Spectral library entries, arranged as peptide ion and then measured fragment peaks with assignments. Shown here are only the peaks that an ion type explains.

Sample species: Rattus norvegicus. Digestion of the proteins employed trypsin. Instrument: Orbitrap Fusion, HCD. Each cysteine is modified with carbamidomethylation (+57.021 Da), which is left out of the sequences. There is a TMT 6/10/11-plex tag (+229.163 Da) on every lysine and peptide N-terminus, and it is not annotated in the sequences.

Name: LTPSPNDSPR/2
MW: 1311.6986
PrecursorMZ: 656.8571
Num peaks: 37
157.097 4 int. PS-28
158.092 7 y1-17
175.119 30 y1
185.092 5 int. PS
212.103 11 int. PN
230.170 100 intact tag
255.145 36 y2-17
272.172 26 y2
315.260 35 a1
327.130 22 int. PND
341.193 4 y3-18
342.177 7 y3-17
343.255 50 b1
359.204 87 y3
396.188 3 int. PSPN
414.162 13 int. SPND
416.308 10 a2
426.292 5 b2-18
444.302 41 b2
474.231 5 y4
511.215 8 int. PSPND
571.248 4 y5-17
598.247 4 int. PSPNDS
600.393 10 a4
610.377 6 b4-18
628.387 34 b4
647.852 4 p-18^2
668.300 9 y6-17
685.326 14 y6
772.359 4 y7
839.483 4 b6
851.400 4 y8-18
852.385 5 y8-17
869.411 43 y8
954.509 21 b7
970.458 18 y9
1041.542 5 b8
Chance of being right: 99%

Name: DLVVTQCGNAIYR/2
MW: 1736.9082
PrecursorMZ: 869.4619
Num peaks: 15
136.076 16 Imm-Y
158.092 7 y1-17
175.119 23 y1
230.170 100 intact tag
321.156 9 y2-17
332.103 8 int. CGN
345.198 63 b1
403.140 6 int. CGNA
430.287 18 a2
458.282 39 b2
529.355 10 a3
557.350 37 b3
628.423 8 a4
656.419 19 b4
757.468 8 b5
Chance of being right: 99%